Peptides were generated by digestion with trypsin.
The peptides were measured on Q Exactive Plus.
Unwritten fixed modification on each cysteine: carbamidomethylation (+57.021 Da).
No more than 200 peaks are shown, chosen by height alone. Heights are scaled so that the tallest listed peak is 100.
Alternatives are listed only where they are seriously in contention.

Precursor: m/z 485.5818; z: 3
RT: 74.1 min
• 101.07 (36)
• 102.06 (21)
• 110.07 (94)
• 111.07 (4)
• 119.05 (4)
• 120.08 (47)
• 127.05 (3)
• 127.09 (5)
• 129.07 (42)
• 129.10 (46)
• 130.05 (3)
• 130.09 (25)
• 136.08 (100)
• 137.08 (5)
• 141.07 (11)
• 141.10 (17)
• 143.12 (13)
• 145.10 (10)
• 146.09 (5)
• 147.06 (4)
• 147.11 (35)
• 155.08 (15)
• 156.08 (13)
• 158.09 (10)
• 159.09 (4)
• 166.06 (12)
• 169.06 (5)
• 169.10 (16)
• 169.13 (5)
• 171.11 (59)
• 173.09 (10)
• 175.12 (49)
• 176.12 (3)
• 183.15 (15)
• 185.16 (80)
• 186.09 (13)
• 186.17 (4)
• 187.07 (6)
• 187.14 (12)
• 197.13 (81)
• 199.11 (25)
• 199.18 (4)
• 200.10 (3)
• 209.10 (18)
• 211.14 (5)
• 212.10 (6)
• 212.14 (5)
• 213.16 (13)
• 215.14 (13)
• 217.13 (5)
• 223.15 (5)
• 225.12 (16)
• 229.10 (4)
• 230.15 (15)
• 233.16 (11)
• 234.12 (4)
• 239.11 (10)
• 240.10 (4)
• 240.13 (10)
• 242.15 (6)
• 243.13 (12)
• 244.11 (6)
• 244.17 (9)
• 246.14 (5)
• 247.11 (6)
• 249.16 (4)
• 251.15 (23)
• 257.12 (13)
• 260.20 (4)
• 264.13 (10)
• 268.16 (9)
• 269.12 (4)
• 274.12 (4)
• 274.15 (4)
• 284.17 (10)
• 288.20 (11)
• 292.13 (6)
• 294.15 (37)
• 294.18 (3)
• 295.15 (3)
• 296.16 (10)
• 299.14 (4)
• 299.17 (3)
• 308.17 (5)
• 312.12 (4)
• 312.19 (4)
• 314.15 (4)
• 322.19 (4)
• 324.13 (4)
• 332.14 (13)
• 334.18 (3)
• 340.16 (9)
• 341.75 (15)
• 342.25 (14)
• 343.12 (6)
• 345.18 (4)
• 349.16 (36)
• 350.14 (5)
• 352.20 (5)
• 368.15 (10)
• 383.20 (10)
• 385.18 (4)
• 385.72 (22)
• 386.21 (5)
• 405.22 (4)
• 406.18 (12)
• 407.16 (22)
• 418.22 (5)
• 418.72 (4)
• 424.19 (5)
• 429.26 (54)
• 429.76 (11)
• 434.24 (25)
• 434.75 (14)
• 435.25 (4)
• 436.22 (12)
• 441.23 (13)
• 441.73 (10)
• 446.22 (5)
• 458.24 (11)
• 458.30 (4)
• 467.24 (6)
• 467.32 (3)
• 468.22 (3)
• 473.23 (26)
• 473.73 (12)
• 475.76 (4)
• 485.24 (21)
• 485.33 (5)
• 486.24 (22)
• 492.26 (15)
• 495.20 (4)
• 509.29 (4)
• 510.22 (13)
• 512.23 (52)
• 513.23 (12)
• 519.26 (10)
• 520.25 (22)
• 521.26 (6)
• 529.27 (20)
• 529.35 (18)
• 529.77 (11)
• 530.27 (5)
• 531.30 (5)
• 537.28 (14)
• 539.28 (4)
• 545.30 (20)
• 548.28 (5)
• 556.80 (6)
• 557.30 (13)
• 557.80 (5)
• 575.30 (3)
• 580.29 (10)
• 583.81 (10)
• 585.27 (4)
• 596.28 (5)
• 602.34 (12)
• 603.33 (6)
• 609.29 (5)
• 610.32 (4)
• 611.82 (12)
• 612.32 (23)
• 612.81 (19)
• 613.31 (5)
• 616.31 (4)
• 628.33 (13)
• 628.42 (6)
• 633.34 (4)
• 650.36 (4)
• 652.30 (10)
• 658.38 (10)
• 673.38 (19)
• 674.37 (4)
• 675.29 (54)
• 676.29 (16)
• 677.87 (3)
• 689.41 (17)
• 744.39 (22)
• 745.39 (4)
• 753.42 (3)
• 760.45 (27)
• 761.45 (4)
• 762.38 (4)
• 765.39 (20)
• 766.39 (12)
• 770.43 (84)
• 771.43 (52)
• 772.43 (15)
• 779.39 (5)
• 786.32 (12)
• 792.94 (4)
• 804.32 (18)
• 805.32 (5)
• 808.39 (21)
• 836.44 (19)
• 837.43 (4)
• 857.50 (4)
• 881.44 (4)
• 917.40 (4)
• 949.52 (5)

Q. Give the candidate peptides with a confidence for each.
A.
- (pyro)-QIATLHAQVTDM(ox)K, confident, 99%

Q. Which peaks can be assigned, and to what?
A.
| m/z | ion |
|---|---|
| 101.07 | imm. Q |
| 110.07 | imm. H |
| 111.07 | imm. H iso1 |
| 129.10 | y1-18 |
| 130.09 | y1-17 |
| 147.11 | y1 |
| 197.13 | a2 |
| 225.12 | b2 |
| 230.15 | y2-64 |
| 268.16 | a3 |
| 294.15 | y2 |
| 295.15 | y2 iso1 |
| 296.16 | b3 |
| 345.18 | y3-64 |
| 441.23 | y8-64^2+ |
| 441.73 | y8-64^2+ iso1 |
| 446.22 | y4-64 |
| 473.23 | y8^2+ |
| 473.73 | y8^2+ iso1 |
| 510.22 | y4 |
| 529.77 | y9^2+ |
| 530.27 | y9^2+ iso1 |
| 580.29 | y10^2+ |
| 609.29 | y5 |
| 744.39 | y7-64 |
| 745.39 | y7-64 iso1 |
| 808.39 | y7 |

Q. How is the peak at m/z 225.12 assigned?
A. The ion observed at m/z 225.12 is b2. It represents the first 2 residues (QI), charge 1+.

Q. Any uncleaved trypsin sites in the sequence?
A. There are none.

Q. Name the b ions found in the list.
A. b2 and b3.

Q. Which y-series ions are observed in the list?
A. y1, y2, y4, y5, y7, y8, y9 and y10.